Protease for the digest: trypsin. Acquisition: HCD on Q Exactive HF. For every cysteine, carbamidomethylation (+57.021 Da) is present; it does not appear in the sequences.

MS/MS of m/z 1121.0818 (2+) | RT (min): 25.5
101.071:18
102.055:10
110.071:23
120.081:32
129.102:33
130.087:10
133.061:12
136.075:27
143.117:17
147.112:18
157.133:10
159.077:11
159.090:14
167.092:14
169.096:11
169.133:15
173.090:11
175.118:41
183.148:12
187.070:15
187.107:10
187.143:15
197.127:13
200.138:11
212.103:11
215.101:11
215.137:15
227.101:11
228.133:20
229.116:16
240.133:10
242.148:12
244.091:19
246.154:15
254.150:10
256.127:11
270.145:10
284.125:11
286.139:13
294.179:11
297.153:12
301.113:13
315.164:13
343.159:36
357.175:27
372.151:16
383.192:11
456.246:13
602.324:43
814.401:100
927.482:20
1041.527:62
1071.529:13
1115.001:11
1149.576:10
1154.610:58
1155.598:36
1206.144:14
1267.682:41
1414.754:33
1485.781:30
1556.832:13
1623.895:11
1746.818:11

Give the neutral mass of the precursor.
From (m/z − 1.00728) × 2 we get 2240.149 Da.

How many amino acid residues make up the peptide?
Peptide length = 22 residues.

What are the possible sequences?
LGGEVNDAAFIINLPDLGGEAR - confident, 99%

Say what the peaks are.
102.055 -> imm E; 120.081 -> imm F; 143.117 -> a2; 159.077 -> int GE-CO; 175.118 -> y1; 187.070 -> int GE; 200.138 -> a3; 228.133 -> b3; 229.116 -> int EV; 244.091 -> int GGE; 246.154 -> y2; 286.139 -> int GEV; 301.113 -> int NDA; 343.159 -> int EVN; 357.175 -> b4; 372.151 -> int NDAA; 383.192 -> int PDLG; 456.246 -> b5; 602.324 -> y6; 814.401 -> y8; 927.482 -> y9; 1041.527 -> y10; 1154.610 -> y11; 1267.682 -> y12; 1414.754 -> y13; 1485.781 -> y14; 1556.832 -> y15

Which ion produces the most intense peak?
m/z 814.401, ion y8, the last 8 residues (PDLGGEAR), charge 1+.

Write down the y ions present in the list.
y1, y2, y6, y8, y9, y10, y11, y12, y13, y14 and y15.

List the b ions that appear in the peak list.
b3, b4 and b5.